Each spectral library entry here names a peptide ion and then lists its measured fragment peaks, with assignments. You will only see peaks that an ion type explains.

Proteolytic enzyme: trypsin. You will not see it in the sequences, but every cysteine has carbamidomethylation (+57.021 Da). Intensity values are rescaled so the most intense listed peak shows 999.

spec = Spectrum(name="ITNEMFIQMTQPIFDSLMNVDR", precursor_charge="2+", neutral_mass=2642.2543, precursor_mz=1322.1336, mz_values=np.array([216.098, 226.082, 233.165, 242.150, 244.093, 251.122, 261.158, 279.117, 290.146, 311.171, 329.182, 345.140, 357.122, 375.133, 389.215, 392.200, 408.159, 430.230, 441.195, 458.225, 473.242, 476.179, 503.258, 520.260, 521.246, 522.199, 560.272, 572.241, 589.269, 634.296, 708.337, 718.322, 719.305, 736.332, 747.387, 821.426, 831.411, 832.392, 834.414, 849.419, 949.441, 959.458, 960.456, 977.470, 1091.490, 1096.508, 1108.519, 1191.557, 1288.630, 1306.646, 1319.614, 1337.630, 1417.680, 1535.751, 1648.787, 1666.792, 1776.857, 1777.825, 1794.850, 1889.913, 1907.939, 2055.004, 2186.034]), intensity_values=np.array([27, 22, 12, 13, 38, 14, 12, 17, 37, 14, 11, 72, 16, 61, 48, 20, 17, 18, 13, 73, 18, 55, 77, 11, 13, 30, 29, 23, 59, 90, 27, 41, 102, 171, 26, 12, 18, 53, 244, 81, 99, 17, 26, 74, 20, 142, 55, 21, 40, 999, 28, 13, 93, 427, 14, 334, 21, 158, 313, 14, 175, 76, 19]), annotation=["internal TN", "internal NE-H2O", "internal FI-CO", "internal IQ", "internal NE", "internal MF-CO", "internal FI", "internal MF", "y2", "b3-H2O", "b3", "internal TNE", "internal NEM-H2O", "internal NEM", "y3", "internal MFI", "internal EMF", "a4", "b4-NH3", "b4", "internal PIFD", "internal TNEM", "y4", "internal MFIQ", "internal EMFI", "internal NEMF", "internal PIFDS", "b5-NH3", "b5", "y5", "a6", "b6-H2O", "b6-NH3", "b6", "y6", "a7", "b7-H2O", "b7-NH3", "y7", "b7", "y8", "b8-H2O", "b8-NH3", "b8", "b9-NH3", "y9", "b9", "b10-H2O", "y11-H2O", "y11", "b11-H2O", "b11", "y12-NH3", "y13", "y14-H2O", "y14", "y15-H2O", "y15-NH3", "y15", "y16-H2O", "y16", "y17", "y18"])
Confidence: 0.99

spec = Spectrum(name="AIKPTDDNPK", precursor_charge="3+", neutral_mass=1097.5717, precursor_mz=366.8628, mz_values=np.array([86.098, 130.084, 147.111, 157.131, 185.127, 244.162, 296.125, 314.133, 358.209, 360.859, 429.163, 448.728, 473.241, 493.313, 543.208, 588.266, 671.309, 672.285, 689.318, 723.353, 741.388, 768.359, 769.332, 786.363, 897.436, 914.460, 1027.542, 1098.577]), intensity_values=np.array([59, 17, 23, 219, 65, 107, 17, 16, 54, 40, 15, 82, 100, 17, 40, 86, 86, 19, 79, 17, 16, 79, 21, 811, 126, 999, 196, 973]), annotation=["imm L/I", "y1-NH3", "y1", "a2", "b2", "y2", "internal PTD-H2O", "internal PTD", "y3", "precursor-H2O(3+)", "internal PTDD", "y8-H2O(2+)", "y4", "b5-H2O", "internal PTDDN", "y5", "y6-H2O", "y6-NH3", "y6", "b7-H2O", "b7", "y7-H2O", "y7-NH3", "y7", "y8-NH3", "y8", "y9", "precursor"])
Confidence: 0.99